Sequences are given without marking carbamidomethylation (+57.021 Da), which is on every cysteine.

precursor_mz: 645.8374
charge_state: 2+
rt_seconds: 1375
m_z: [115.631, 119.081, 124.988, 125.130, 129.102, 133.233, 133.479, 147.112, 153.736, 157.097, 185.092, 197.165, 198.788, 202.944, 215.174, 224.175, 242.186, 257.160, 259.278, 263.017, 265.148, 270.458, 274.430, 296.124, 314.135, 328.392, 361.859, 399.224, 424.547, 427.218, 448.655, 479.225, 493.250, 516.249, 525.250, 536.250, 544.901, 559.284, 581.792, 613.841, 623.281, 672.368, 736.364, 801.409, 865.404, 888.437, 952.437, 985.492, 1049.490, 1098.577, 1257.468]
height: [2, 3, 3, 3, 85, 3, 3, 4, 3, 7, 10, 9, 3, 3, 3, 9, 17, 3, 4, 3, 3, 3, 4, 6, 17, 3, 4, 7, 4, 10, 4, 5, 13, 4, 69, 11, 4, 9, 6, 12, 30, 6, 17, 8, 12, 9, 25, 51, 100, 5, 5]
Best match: KLPSEISGGM[+15.9949]QK
Est. probability: 0.99
Other possibilities: -
Calculated monoisotopic mass: 1289.6649 Da
Matched intensity: 87%
Backbone bonds with an ion: 9 of 11
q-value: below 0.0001
Order not fixed by the main ion series: G9-Q11
Fragment ions:
y1 +K 147.112
y4 +GM[+15.9949]Q 479.225
y5 +G 536.250
y6 +S 623.281
y7 +I 736.364
y8 +E 865.404
y9 +S 952.437
y10 +P 1049.490
y10²⁺ 525.250
y11²⁺ +L 581.792
b2 +KL 242.186
y1-H2O 129.102
y2-H2O 257.160
y6-CH4SO 559.284
y7-CH4SO 672.368
y8-CH4SO 801.409
y9-CH4SO 888.437
y10-CH4SO 985.492
y10-CH4SO²⁺ 493.250
y10-H2O²⁺ 516.249
y11-CH4SO 1098.577
b2-H2O 224.175
p-CH4SO²⁺ 613.841
int(PS-CO) 157.097
int(PS) 185.092
int(PSE-H2O) 296.124
int(PSE) 314.135
int(LPSE) 427.218

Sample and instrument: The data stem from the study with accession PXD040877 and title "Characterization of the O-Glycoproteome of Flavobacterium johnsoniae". The material is from Flavobacterium johnsoniae UW101. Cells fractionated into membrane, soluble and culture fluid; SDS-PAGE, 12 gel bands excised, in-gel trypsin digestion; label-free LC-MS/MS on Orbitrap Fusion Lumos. Digestion enzyme: trypsin. The peptides were measured on Orbitrap Fusion Lumos.